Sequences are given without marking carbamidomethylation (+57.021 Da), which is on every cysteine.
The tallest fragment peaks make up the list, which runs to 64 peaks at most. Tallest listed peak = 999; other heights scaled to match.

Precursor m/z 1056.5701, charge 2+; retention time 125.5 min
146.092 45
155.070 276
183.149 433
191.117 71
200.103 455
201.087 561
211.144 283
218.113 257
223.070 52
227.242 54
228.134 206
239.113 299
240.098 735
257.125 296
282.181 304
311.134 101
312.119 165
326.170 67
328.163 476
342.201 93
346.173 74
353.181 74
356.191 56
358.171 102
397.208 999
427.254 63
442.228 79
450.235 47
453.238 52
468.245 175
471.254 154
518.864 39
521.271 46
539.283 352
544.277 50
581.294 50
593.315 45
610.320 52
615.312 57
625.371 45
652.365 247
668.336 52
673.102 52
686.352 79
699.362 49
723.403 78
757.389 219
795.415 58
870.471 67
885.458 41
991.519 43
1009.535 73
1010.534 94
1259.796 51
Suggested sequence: AFPLADAALTQQILDVVQQA, probability 0.90
Chemical formula: C95H154N24O30
Calculated mass: 2111.1263 Da
Explained intensity: 26%
Cleavages seen: 6 of 19
Protein match: 13 kDa ribonucleoprotein-associated protein (SNU13, P39990)
Protein positions: 8-27
Species: Saccharomyces cerevisiae
Observed mass: 2111.126 Da
Order taken from the database: A1-D6, T10-V17, Q19-A20
Explained peaks: 191.117 a2, 200.103 y2-H2O, 201.087 y2-NH3, 218.113 y2, 328.163 y3-H2O, 346.173 y3, 615.312 b6, 668.336 b7-H2O, 686.352 b7, 757.389 b8, 870.471 b9

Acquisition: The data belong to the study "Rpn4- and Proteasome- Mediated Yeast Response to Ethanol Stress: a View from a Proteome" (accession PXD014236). Derived from Saccharomyces cerevisiae. Recorded for this sample: medium: YPD. For digestion, trypsin was used. Instrument | Q Exactive HF.